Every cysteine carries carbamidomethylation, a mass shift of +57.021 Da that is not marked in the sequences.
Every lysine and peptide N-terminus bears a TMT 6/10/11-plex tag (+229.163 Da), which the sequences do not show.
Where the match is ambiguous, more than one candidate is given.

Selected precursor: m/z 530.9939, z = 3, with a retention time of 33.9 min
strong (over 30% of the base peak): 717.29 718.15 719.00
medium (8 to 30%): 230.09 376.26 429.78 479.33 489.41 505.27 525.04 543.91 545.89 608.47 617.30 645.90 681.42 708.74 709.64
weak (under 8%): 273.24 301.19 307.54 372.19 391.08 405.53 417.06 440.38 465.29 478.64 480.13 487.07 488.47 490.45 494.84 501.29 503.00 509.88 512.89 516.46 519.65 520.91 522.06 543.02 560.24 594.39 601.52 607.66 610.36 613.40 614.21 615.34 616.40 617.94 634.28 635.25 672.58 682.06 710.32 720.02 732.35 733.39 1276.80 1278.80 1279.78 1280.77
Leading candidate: AAEKVEEK [99%]
PTMs: only the fixed ones
Theoretical neutral mass: 1589.9597 Da
Explained intensity: 28%
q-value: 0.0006
Residues the ladder does not order: none
What each peak is: 376.26 y1, 505.27 y2, 634.28 y3, 733.39 y4, 545.89 y5^2, 610.36 y6^2, 645.90 y7^2, 301.19 b1, 372.19 b2, 501.29 b3, 429.78 b4^2, 479.33 b5^2, 543.91 b6^2, 608.47 b7^2, 617.30 y3-NH3, 601.52 y6-H2O^2, 525.04 precursor-H2O^3, 635.25 y3+i

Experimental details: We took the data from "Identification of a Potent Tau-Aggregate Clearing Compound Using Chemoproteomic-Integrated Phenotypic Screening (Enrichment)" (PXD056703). Origin (species): Homo sapiens. Sample conditions: strain: SH-SY5Y; material: cell lysate; extract: streptavidin enrichment of probe-labelled proteins. Cleaved with trypsin. Spectra were acquired by CID fragmentation; the instrument was Orbitrap Fusion Lumos. Fragment m/z values are accurate only to about 0.5.